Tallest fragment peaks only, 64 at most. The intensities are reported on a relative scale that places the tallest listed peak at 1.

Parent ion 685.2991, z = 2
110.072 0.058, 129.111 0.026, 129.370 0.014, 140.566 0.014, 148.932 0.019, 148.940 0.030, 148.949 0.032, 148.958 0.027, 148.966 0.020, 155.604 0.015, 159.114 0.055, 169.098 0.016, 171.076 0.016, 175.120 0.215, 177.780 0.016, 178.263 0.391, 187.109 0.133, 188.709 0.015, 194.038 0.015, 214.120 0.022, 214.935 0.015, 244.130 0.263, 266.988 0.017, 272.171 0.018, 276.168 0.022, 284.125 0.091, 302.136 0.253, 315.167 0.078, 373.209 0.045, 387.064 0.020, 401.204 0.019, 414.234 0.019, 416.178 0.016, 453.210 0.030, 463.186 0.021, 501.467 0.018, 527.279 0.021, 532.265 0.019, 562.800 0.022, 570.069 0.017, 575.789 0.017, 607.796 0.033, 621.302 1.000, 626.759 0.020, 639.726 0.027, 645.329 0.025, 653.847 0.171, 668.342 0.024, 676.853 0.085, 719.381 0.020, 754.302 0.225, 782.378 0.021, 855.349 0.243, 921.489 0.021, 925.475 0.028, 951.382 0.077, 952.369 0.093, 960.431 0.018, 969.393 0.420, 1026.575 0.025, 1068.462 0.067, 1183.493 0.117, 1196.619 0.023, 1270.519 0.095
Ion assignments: 175.120 = y1; 453.210 = y3; 754.302 = y6; 855.349 = y7; 969.393 = y8; 1068.462 = y9; 1183.493 = y10; 1270.519 = y11; 187.109 = b2; 302.136 = b3; 401.204 = b4; 951.382 = y8-H2O; 952.369 = y8-NH3; 626.759 = y11-H2O²⁺; 169.098 = b2-H2O; 284.125 = b3-H2O; 159.114 = a2; 373.209 = a4; 214.120 = int(VN); 315.167 = int(VNT); 416.178 = int(SDVN)
Candidate peptides:
1. VSDVNTGEDYDR	99%
PTMs: none
Elemental formula: C55H84N16O25
Calculated mass: 1368.5794 Da
Error: +3.1 ppm
Cleavages seen: 8 of 11
Protein match: Uncharacterized protein (NXC12_PC00195, A0AAN1BKE6)
Taxon: Rhizobium etli
Neutral mass: 1368.584 Da
Order not shown by the fragments: G7-D9, Y10-D11

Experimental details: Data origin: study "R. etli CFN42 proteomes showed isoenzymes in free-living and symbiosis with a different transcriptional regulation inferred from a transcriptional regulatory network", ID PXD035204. The specimen is from Rhizobium etli CFN 42. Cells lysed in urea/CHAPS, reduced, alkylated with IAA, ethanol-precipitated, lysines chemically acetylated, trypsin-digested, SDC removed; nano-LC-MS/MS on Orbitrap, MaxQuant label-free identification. Recorded for this sample: strain: CFN42; material: bacteroids from root nodules; setting: symbiosis with Phaseolus vulgaris; time: 18 days post-inoculation. Digest: trypsin. The fragmentation method was HCD, and the measurements were made on LTQ.